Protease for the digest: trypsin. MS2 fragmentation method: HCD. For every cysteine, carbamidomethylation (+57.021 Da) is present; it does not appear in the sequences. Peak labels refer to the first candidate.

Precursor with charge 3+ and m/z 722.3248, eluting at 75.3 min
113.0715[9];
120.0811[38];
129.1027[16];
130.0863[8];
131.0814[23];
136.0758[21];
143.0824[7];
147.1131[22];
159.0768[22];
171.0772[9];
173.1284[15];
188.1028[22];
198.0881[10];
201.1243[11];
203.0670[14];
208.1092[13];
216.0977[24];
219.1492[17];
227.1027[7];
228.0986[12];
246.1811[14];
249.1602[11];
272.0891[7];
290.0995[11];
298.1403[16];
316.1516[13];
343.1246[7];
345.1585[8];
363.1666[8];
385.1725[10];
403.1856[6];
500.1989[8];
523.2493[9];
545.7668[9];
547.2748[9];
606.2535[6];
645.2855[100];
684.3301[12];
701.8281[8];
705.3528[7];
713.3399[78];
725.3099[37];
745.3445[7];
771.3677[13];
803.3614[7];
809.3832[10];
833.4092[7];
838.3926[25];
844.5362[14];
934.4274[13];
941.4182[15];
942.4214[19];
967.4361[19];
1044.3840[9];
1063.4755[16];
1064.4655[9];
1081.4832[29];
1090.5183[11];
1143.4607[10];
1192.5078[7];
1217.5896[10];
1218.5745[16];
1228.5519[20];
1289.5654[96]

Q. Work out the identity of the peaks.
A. y1 at 147.11; y2 at 246.18; y5 at 547.27; y6 at 684.33; y7 at 771.37; y8 at 934.43; y9 at 1063.48; y10 at 1192.51; y11 at 1289.57; y11 2+ at 645.29; y12 2+ at 701.83; y13 2+ at 745.34; b2 at 159.08; y1-H2O at 129.10; y1-NH3 at 130.09; b3-H2O at 228.10; b4-H2O at 343.12; a2 at 131.08; internal-SDS-H2O at 272.09; internal-SDS at 290.10; internal-DSL-H2O at 298.14; internal-DSL at 316.15; internal-SDSL at 403.19; Imm-Y at 136.08

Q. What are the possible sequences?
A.
  GTSDSLDSIPEEYSHGDEVK (99%)
Likely interfering peptide: NTFNEISDDNFK, charge 2, m/z 722.32; its peaks: b2 at 216.10; b3 at 363.17; y4 at 523.25; b5 at 606.25; y6 at 725.31; y7 at 838.39; y8 at 967.44; y9 at 1081.48; y10 at 1228.55